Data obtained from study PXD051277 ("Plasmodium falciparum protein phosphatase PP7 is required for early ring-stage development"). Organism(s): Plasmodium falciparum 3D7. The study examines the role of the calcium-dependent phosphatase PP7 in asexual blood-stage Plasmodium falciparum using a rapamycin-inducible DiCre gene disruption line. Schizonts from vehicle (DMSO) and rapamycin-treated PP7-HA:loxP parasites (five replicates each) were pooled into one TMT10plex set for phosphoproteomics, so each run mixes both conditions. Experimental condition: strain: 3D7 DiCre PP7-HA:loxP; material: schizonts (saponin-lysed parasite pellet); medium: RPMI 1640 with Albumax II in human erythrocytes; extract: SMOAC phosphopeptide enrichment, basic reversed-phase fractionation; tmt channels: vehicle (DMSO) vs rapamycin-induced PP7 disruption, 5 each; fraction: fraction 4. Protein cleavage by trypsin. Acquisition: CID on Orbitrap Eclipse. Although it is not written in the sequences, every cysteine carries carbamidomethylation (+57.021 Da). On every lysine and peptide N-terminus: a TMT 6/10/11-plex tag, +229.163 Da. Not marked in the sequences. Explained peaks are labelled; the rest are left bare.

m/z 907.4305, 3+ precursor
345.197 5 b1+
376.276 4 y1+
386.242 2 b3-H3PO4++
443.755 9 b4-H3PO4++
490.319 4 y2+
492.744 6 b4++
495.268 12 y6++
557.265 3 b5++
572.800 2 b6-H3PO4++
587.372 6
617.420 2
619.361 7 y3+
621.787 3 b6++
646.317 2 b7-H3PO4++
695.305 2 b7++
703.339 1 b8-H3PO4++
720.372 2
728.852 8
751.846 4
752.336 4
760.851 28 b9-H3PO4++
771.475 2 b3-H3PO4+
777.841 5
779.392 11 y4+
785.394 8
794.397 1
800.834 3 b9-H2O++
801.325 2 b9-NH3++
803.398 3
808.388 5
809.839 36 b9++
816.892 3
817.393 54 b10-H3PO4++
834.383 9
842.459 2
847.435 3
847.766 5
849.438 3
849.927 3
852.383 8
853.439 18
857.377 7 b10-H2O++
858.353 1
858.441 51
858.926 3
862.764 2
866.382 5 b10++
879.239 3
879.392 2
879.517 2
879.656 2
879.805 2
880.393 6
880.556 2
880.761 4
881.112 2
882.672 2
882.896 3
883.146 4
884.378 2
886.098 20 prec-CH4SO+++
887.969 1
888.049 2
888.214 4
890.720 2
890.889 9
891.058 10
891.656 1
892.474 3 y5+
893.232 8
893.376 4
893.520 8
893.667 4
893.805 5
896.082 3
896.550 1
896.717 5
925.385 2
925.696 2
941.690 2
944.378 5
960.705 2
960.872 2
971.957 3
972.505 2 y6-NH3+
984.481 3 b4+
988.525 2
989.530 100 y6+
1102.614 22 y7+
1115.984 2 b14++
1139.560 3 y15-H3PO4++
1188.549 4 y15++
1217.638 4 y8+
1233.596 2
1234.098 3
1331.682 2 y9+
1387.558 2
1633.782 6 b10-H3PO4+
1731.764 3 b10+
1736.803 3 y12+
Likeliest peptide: DKS[+79.9663]DEEM[+15.9949]NDIPLCENK - 0.99
PTMs: phosphorylation on S3 and oxidation on M7 | Chemical formula: C101[13C]12H186N24[15N]3O43PS2 | Precursor error: +0.2 ppm | Cleavages seen: 13 of 15 | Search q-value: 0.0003 | Protein match: Protein kinase domain-containing protein (PF3D7_1112100, Q8IIP2) | Position in protein: 207-222 | Neutral mass: 2719.270 Da